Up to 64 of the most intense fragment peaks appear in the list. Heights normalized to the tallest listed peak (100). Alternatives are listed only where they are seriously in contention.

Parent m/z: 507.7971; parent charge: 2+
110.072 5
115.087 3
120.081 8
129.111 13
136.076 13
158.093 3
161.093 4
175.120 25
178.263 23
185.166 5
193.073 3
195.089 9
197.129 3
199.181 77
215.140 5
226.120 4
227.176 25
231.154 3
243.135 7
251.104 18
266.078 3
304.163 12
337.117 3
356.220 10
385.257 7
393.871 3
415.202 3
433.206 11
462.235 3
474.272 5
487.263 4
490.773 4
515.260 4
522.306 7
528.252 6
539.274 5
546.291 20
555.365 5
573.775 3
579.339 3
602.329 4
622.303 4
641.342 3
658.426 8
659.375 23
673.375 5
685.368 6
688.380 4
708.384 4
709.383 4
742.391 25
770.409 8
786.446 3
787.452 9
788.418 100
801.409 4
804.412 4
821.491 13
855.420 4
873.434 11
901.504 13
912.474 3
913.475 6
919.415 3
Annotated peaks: [(175.120, "y1"), (304.163, "y2"), (433.206, "y3"), (546.291, "y4"), (659.375, "y5"), (788.418, "y6"), (901.504, "y7"), (227.176, "b2"), (356.220, "b3"), (158.093, "y1-NH3"), (770.409, "y6-H2O"), (199.181, "a2"), (215.140, "internal-IE-CO"), (243.135, "internal-IE")]
Proposed peptide: LIEIIEER, probability 0.99
Formula: C45H79N11O15
Error: +3.9 ppm
Share of listed intensity explained: 52%
From protein: Probable UDP-glucose 6-dehydrogenase/GDP-mannose 6-dehydrogenase protein (RHE_PE00044, Q2K037)
Location: 485-492
Organism: Rhizobium etli
Neutral mass: 1013.580 Da
Residues whose order the peaks leave open: none
Likely co-fragmented peptide: AAMGYSFLR (2+), giving y4 522.306, y5 685.368, y6 742.391, y7 873.434

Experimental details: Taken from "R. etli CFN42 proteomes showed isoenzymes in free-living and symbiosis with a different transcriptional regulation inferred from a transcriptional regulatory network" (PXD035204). Sample source (organism): Rhizobium etli CFN 42. Sample details: strain: CFN42; material: bacteroids from root nodules; setting: symbiosis with Phaseolus vulgaris; time: 18 days post-inoculation. The digest was prepared with trypsin. MS/MS on LTQ, fragmentation by HCD.